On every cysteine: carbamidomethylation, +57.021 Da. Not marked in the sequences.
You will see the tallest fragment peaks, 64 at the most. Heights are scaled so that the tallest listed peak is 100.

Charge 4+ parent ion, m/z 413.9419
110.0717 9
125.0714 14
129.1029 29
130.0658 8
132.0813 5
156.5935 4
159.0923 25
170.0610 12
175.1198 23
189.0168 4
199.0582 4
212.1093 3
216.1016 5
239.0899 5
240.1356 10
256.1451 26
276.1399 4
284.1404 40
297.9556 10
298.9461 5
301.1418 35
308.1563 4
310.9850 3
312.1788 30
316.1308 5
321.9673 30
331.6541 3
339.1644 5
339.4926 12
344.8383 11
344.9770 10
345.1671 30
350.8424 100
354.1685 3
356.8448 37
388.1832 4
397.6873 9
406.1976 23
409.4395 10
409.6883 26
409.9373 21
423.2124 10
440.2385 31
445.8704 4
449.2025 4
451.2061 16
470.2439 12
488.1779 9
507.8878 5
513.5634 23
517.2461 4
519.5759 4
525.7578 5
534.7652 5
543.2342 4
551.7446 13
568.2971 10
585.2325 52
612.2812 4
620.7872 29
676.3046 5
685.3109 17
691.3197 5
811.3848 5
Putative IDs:
1. PWEGDEKNEQQHR (confident, 99%)
Chemical formula: C69H101N23O25 | Monoisotopic mass: 1651.7339 Da | Precursor mass error: +2.8 ppm | From protein: Ribitol-5-phosphate xylosyltransferase 1 (RXYLT1, Q9Y2B1) | Residues: 68-80 | Organism: Homo sapiens
Assignments: 175.1198 y1 +R, 312.1788 y2 +H, 156.5935 y2²⁺, 440.2385 y3 +Q, 568.2971 y4 +Q, 811.3848 y6 +NE, 406.1976 y6²⁺, 470.2439 y7²⁺ +K, 534.7652 y8²⁺ +E, 356.8448 y8³⁺, 620.7872 y10²⁺ +GD, 685.3109 y11²⁺ +E, 284.1404 b2 +PW, 585.2325 b5 +EGD, 543.2342 b9²⁺, 423.2124 y3-NH3, 212.1093 y3-NH3²⁺, 276.1399 y4-NH3²⁺, 525.7578 y8-H2O²⁺, 612.2812 y10-NH3²⁺, 676.3046 y11-H2O²⁺, 256.1451 a2, 409.4395 precursor-H2O⁴⁺, 409.6883 precursor-NH3⁴⁺, 316.1308 int WE, 488.1779 int WEGD, 110.0717 immonium H, 159.0923 immonium W, 409.9373 precursor-NH3⁴⁺ isotope

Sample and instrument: The specimen is from Homo sapiens. How were the ions fragmented? By HCD.